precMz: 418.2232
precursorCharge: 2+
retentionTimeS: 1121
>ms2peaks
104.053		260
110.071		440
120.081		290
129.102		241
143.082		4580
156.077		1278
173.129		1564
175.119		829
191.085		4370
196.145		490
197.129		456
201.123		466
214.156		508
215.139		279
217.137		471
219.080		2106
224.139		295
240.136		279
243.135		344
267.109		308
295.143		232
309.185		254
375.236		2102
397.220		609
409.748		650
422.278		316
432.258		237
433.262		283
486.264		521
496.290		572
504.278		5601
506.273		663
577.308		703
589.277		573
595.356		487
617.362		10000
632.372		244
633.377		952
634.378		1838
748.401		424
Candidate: SMIESIR (high)
Modified residues: none; Chemical formula: C34H62N10O12S; Calculated mass: 834.4269 Da; Precursor error: +5.9 ppm; Share of listed intensity explained: 62%; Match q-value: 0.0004; Source protein: Cobyrinic acid a,c-diamide synthase:Cobyrinic acid a,c-diamide synthase CbiA (cbiA, Q6LX74); Position in protein: 217-223; Neutral mass: 834.432 Da
Peak labels: y1+ = 175.119 | y3+ = 375.236 | y4+ = 504.278 | y5+ = 617.362 | y5++ = 309.185 | y6+ = 748.401 | b2+ = 219.080 | y4-H2O+ = 486.264 | a2+ = 191.085 | SI-CO internal = 173.129 | SI internal = 201.123 | IE-CO internal = 215.139 | IE internal = 243.135 | imm M = 104.053

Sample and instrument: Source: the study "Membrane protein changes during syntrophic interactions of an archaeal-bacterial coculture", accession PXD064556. Species listed for the study: Nitratidesulfovibrio vulgaris str. Hildenborough and Methanococcus maripaludis S2. Experimental condition: treatment: monoculture; material: whole cells; medium: CCMA medium, anaerobic, 37 °C; time: stationary phase. Digestion enzyme: trypsin. The instrument in this experiment was Orbitrap Exploris 480; ions were fragmented by HCD.